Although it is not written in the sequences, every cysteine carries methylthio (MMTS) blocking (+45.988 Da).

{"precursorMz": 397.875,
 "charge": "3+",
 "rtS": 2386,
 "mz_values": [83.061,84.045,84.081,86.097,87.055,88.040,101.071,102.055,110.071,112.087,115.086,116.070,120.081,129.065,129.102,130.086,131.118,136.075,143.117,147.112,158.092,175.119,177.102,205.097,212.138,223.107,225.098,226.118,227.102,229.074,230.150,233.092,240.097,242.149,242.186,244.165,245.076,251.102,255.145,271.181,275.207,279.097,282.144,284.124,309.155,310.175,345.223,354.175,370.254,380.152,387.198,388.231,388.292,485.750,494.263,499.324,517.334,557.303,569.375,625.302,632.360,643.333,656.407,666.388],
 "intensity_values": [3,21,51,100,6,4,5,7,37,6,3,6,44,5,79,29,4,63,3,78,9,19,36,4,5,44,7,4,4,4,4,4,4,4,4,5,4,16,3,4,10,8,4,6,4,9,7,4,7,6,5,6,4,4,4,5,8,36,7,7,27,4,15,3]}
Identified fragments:
84.081	K-NH3 immonium
87.055	N immonium
88.040	D immonium
112.087	R-NH3 immonium
120.081	F immonium
158.092	y1-NH3
175.119	y1
177.102	a2
205.097	b2
309.155	b6-H2O(2+)
345.223	y3
485.750	y9-NH3(2+)
494.263	y9(2+)
557.303	y5
Best hit: GFNSTKPDVAR
Certainty: 90%
Calculated monoisotopic mass: 1190.6044 Da; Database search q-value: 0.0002; Taxon: Saccharomyces cerevisiae; Observed mass: 1190.603 Da

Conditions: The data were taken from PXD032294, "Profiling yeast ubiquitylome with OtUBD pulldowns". The sample derives from Saccharomyces cerevisiae. Recorded for this sample: material: whole cell lysate, affinity pulldown eluate; medium: YPD; time: mid-exponential phase. Proteolytic enzyme: trypsin. The instrument in this experiment was Q Exactive.